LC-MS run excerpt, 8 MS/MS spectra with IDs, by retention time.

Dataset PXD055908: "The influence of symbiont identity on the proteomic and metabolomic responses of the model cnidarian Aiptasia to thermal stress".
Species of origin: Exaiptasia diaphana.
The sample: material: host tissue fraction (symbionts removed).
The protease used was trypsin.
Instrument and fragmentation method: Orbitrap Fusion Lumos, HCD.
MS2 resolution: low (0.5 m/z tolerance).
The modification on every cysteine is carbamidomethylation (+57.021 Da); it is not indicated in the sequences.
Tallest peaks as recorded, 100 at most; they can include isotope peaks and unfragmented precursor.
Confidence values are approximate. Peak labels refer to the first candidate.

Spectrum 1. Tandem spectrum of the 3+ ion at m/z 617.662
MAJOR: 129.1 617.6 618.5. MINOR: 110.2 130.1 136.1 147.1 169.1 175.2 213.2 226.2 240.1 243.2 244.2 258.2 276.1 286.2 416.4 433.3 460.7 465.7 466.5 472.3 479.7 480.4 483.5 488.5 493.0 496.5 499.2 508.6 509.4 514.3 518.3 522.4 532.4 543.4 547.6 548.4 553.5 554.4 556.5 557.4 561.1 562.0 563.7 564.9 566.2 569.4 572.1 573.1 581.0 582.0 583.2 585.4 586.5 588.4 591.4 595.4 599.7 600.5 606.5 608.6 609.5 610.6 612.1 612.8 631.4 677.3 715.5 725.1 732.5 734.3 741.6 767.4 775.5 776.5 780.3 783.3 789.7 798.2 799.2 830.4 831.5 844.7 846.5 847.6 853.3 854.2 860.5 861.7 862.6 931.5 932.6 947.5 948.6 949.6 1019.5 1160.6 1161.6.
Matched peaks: 147.1: y(1) +K, 276.1: y(2) +E, 518.3: y(4) +NK, 631.4: y(5) +I, 860.5: y(7) +ND, 931.5: y(8) +A, 741.6: y(13) 2+, 798.2: y(14) 2+ +L, 499.2: b(4), 460.7: b(8) 2+, 496.5: b(9) 2+ +A, 553.5: b(10) 2+ +N, 853.3: b(15) 2+, 258.2: y(2)-H2O, 240.1: b(2)-NH3, 129.1: y(1)-H2O or b(2) 2+, 612.1: precursor-H2O 3+, 110.2: Imm-H, 932.6: y(8) isotope
Possible peptides:
#1 KQLEAVNHANDINKEK - very strong, 99%
Bonds covered: 10 of 15

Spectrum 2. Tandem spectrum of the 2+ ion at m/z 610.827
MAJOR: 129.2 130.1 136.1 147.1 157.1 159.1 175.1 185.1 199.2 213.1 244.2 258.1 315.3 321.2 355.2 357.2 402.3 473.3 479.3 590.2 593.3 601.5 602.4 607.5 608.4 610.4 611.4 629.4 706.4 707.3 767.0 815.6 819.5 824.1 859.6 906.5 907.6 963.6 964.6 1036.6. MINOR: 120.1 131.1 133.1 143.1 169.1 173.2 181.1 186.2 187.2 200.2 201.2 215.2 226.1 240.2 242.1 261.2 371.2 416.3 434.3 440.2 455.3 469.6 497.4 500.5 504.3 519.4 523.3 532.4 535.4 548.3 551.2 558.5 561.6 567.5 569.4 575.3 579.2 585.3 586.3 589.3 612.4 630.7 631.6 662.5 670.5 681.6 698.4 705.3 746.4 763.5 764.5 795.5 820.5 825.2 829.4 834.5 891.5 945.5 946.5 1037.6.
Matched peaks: 147.1: y(1) +K, 321.2: y(3) +SS, 479.3: y(5) +GT, 607.5: y(6) +Q, 706.4: y(7) +V, 819.5: y(8) +I, 906.5: y(9) +S, 963.6: y(10) +G, 159.1: b(2) +TG, 258.1: b(3) +V, 315.3: b(4) +G, 402.3: b(5) +S, 129.2: y(1)-H2O, 589.3: y(6)-H2O, 945.5: y(10)-H2O, 240.2: b(3)-H2O, 608.4: y(6) isotope, 707.3: y(7) isotope, 907.6: y(9) isotope, 964.6: y(10) isotope
Possible peptides:
#1 TGVGSIVQGTSSK - very strong, 99%
Bonds covered: 9 of 12 | Taxon: Exaiptasia diaphana

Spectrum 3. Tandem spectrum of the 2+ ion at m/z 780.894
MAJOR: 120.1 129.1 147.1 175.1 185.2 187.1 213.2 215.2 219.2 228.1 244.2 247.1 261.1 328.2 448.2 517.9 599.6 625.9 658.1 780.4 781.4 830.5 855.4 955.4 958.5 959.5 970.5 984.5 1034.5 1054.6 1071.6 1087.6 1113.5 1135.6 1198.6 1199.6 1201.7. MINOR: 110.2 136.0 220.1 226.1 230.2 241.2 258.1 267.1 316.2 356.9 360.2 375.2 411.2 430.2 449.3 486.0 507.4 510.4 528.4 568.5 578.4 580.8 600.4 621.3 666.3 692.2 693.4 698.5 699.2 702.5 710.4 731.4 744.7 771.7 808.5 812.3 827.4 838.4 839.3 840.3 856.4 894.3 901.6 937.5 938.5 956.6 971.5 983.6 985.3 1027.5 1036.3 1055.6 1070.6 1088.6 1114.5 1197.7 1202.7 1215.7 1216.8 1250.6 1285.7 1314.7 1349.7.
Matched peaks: 147.1: y(1) +K, 261.1: y(2) +N, 360.2: y(3) +V, 507.4: y(4) +F, 578.4: y(5) +A, 693.4: y(6) +D, 830.5: y(7) +H, 901.6: y(8) +A, 958.5: y(9) +G, 1087.6: y(10) +E, 1215.7: y(11) +Q, 1314.7: y(12) +V, 658.1: y(12) 2+, 247.1: b(2) +VF, 731.4: b(7), 983.6: b(9) +HD, 1054.6: b(10) +A, 1201.7: b(11) +F, 129.1: y(1)-H2O, 244.2: y(2)-NH3, 328.2: b(3)-H2O, 1036.3: b(10)-H2O, 219.2: a(2), 110.2: Imm-H, 120.1: Imm-F, 959.5: y(9) isotope, 1055.6: b(10) isotope, 1088.6: y(10) isotope, 1202.7: b(11) isotope, 1216.8: y(11) isotope
Possible peptides:
#1 VFVQEGAHDAFVNK - very strong, 99%
Bonds covered: 12 of 13 | Taxon: Exaiptasia diaphana

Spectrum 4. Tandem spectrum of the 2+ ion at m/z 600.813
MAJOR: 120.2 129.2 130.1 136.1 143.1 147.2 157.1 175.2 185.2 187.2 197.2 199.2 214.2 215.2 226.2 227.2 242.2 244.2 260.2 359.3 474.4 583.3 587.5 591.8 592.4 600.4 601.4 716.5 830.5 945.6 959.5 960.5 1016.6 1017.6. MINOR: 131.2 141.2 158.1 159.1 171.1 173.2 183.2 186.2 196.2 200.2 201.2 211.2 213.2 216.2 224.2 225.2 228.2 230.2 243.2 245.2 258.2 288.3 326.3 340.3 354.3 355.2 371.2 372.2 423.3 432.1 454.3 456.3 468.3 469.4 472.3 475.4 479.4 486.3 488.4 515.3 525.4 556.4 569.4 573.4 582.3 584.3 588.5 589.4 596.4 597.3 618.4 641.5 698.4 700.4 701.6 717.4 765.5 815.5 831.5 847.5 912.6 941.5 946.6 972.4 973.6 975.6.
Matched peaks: 175.2: y(1) +R, 288.3: y(2) +L, 359.3: y(3) +A, 474.4: y(4) +D, 587.5: y(5) +I, 716.5: y(6) +E, 830.5: y(7) +N, 959.5: y(8) +E, 242.2: b(2) +QL, 371.2: b(3) +E, 157.1: y(1)-H2O, 456.3: y(4)-H2O, 569.4: y(5)-H2O, 941.5: y(8)-H2O, 224.2: b(2)-H2O, 225.2: b(2)-NH3, 354.3: b(3)-NH3, 468.3: b(4)-NH3, 596.4: b(5)-H2O, 597.3: b(5)-NH3, 214.2: a(2), 591.8: precursor-H2O 2+, 475.4: y(4) isotope, 588.5: y(5) isotope, 831.5: y(7) isotope, 960.5: y(8) isotope
Possible peptides:
#1 QLENEIDALR - very strong, 99%
Bonds covered: 8 of 9 | Taxon: Exaiptasia diaphana

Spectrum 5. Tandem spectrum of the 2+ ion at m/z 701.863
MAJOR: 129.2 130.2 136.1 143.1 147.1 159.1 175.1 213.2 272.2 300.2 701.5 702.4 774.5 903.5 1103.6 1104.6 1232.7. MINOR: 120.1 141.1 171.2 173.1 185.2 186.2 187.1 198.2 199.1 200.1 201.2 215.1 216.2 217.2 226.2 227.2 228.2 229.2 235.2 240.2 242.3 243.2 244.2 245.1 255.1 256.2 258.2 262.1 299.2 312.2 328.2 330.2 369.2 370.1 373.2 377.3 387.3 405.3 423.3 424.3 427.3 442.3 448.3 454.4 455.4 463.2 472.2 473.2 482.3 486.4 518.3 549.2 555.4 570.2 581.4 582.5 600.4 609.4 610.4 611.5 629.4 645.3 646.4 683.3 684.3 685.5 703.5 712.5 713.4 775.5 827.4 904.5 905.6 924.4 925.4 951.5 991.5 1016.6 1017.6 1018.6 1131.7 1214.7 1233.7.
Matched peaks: 175.1: y(1) +R, 272.2: y(2) +P, 774.5: y(6), 903.5: y(7) +E, 1016.6: y(8) +I, 258.2: b(2) +QE, 387.3: b(3) +E, 629.4: b(5) +IE, 1018.6: b(8) +LFE, 255.1: y(2)-NH3, 240.2: b(2)-H2O, 369.2: b(3)-H2O, 482.3: b(4)-H2O, 1103.6: a(9), 120.1: Imm-F, 775.5: y(6) isotope, 904.5: y(7) isotope, 1017.6: y(8) isotope
Possible peptides:
#1 QEEIELFELPR - strong, 90%
Bonds covered: 7 of 10 | Taxon: Exaiptasia diaphana

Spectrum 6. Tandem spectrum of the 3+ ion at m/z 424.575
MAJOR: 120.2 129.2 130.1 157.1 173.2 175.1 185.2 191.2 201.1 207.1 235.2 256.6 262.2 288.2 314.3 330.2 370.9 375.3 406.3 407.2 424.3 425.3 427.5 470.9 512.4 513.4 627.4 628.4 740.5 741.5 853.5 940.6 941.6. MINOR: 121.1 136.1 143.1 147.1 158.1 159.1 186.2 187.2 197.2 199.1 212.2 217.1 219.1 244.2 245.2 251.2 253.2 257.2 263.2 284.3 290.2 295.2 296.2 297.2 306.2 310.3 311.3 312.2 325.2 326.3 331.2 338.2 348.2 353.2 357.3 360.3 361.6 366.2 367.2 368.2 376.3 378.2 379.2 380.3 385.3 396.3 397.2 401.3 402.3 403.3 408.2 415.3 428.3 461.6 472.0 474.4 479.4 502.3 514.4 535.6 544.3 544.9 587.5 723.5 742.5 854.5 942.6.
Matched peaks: 175.1: y(1) +R, 262.2: y(2) +S, 375.3: y(3) +L, 512.4: y(4) +H, 627.4: y(5) +D, 740.5: y(6) +L, 370.9: y(6) 2+, 853.5: y(7) +I, 427.5: y(7) 2+, 940.6: y(8) +S, 470.9: y(8) 2+, 544.3: y(9) 2+ +F, 185.2: b(2) +LA, 244.2: y(2)-H2O, 245.2: y(2)-NH3, 401.3: b(4)-H2O, 157.1: y(1)-H2O or a(2), 120.2: Imm-F, 513.4: y(4) isotope, 628.4: y(5) isotope, 741.5: y(6) isotope, 854.5: y(7) isotope, 941.6: y(8) isotope
Possible peptides:
#1 LAFSILDHLSR - very strong, 99%
Bonds covered: 9 of 10 | Taxon: Exaiptasia diaphana

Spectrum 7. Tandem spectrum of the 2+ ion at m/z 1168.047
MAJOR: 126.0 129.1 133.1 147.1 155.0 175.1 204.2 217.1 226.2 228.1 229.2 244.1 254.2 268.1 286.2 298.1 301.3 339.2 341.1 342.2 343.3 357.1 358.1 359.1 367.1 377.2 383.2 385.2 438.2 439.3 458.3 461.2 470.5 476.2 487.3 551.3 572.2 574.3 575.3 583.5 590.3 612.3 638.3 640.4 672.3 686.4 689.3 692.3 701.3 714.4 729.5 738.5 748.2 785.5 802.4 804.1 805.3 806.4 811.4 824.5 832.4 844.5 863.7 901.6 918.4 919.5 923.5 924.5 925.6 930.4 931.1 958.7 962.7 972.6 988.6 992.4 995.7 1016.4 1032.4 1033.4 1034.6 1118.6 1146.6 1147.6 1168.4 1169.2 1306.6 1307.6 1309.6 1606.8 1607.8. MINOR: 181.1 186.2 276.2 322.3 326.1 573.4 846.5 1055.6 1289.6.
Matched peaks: 147.1: y(1) +K, 204.2: y(2) +G, 301.3: y(3) +P, 461.2: y(4) +C, 574.3: y(5) +L, 805.3: y(7) +CA, 918.4: y(8) +L, 1146.6: y(10) +NN, 1309.6: y(11) +Y, 1606.8: y(14) +PSL, 804.1: y(14) 2+, 217.1: b(2) +ES, 377.2: b(3) +C, 476.2: b(4) +V, 729.5: b(7) +PGV, 129.1: y(1)-H2O, 186.2: y(2)-H2O, 359.1: b(3)-H2O, 458.3: b(4)-H2O, 612.3: b(6)-H2O, 701.3: a(7), 806.4: y(7) isotope, 1147.6: y(10) isotope, 1607.8: y(14) isotope
Possible peptides:
#1 ESCVPGVPSLYNNLCALCPGK - very strong, 99%
Bonds covered: 13 of 20 | Taxon: Exaiptasia diaphana

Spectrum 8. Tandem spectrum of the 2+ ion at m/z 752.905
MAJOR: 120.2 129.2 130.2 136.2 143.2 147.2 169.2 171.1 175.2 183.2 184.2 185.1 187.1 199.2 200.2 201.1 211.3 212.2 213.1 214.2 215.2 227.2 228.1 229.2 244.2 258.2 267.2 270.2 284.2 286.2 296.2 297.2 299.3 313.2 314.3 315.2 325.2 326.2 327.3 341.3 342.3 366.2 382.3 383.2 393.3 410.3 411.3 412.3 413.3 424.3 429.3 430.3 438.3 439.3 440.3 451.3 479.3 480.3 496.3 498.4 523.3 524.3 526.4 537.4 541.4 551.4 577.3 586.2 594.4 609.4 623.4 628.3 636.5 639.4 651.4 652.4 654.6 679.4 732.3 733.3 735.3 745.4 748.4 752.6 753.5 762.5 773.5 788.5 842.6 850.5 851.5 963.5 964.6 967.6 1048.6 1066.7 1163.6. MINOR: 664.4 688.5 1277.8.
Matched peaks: 147.2: y(1) +K, 430.3: y(3) +PW, 577.3: y(4) +F, 664.4: y(5) +S, 850.5: y(7) +GE, 963.5: y(8) +L, 1163.6: y(10) +SI, 688.5: y(12) 2+ +VI, 229.2: b(2) +EV, 429.3: b(4) +IS, 129.2: y(1)-H2O, 315.2: y(2)-H2O, 411.3: b(4)-H2O, 201.1: a(2), 314.3: a(3), 120.2: Imm-F, 851.5: y(7) isotope, 964.6: y(8) isotope
Possible peptides:
#1 EVISILGESFPWK - very strong, 99%
Bonds covered: 10 of 12 | Taxon: Exaiptasia diaphana